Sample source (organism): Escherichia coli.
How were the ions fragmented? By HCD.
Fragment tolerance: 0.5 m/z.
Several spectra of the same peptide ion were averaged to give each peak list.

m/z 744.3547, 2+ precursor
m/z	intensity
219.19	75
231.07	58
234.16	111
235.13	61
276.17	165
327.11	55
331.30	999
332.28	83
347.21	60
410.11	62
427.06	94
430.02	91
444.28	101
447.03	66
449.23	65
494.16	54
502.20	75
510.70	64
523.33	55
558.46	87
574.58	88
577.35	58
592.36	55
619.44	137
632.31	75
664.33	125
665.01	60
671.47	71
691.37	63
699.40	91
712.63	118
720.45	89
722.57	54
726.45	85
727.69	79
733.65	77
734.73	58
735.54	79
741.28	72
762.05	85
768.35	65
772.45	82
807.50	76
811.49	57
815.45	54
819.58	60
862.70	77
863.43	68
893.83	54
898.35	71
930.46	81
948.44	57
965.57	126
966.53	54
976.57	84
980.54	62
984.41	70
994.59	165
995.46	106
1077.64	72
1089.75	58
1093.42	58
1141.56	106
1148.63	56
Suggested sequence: GAFAM(ox)GGM(ox)AAFIPSK
Probability: 99%
Monoisotopic mass: 1486.6949 Da; Source protein: Malate synthase A (aceB, P08997); Position in protein: 323-337; Protein's organism: Escherichia coli; Order not shown by the fragments: G1-F3, G6-F11, S14-K15
Assignments: y2 (234.16) | y3 (331.30) | y4 (444.28) | y10 (994.59) | y11 (1141.56) | b3 (276.17) | b4 (347.21) | b5 (494.16) | y8-NH3 (863.43) | y10-H2O (976.57) | a6 (523.33) | p-H2O(2+) (735.54) | y10 isotope (995.46)